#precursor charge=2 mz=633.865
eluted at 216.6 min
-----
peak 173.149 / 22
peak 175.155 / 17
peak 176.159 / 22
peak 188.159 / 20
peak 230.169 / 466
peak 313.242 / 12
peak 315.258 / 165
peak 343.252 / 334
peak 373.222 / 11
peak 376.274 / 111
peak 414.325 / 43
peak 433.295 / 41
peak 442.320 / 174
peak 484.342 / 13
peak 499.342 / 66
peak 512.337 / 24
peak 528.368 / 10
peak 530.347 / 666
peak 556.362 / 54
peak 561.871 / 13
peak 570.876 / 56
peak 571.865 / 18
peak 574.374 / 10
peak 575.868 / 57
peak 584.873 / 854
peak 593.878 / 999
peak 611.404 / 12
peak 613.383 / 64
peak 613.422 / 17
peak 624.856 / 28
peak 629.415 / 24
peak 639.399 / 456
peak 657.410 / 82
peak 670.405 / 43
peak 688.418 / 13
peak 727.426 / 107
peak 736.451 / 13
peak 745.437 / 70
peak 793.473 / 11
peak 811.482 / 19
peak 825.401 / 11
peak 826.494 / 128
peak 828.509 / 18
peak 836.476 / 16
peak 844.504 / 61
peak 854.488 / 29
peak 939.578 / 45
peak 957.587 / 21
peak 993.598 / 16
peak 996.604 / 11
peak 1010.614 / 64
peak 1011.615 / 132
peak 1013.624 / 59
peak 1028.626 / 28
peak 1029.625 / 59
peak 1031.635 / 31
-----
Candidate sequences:
1. [TMT6plex]-LVGGT[Phospho]PGK[TMT6plex]: very strong, 99%
PTMs: a TMT 6/10/11-plex tag on the N-terminus, phosphorylation on T5 and a TMT 6/10/11-plex tag on K8; Chemical formula: C48[13C]8H98N11[15N]2O17P; Monoisotopic mass: 1265.7150 Da; Cleavages seen: 7 of 7; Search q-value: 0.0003; From protein: Trichohyalin-plectin-homology domain-containing protein (CHLRE_02g073500v5, A0A2K3DZY8); Taxon: Chlamydomonas reinhardtii; Order not fixed by the main ion series: none
What each peak is:
230.169  cleaved tag
315.258  a1
343.252  b1
376.274  y1
414.325  a2
433.295  y2
442.320  b2
499.342  b3
512.337  y3-H2O
528.368  a4
530.347  y3
556.362  b4
584.873  prec-H3PO4++
613.383  y4-H3PO4
624.856  prec-H2O++
639.399  b5-H3PO4
670.405  y5-H3PO4
727.426  y6-H3PO4
736.451  b6-H3PO4
793.473  b7-H3PO4
825.401  y6
826.494  y7-H3PO4

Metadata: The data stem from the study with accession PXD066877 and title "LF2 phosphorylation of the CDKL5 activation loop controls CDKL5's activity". Source species: Chlamydomonas reinhardtii. For digestion, trypsin was used. Precursors were fragmented using HCD.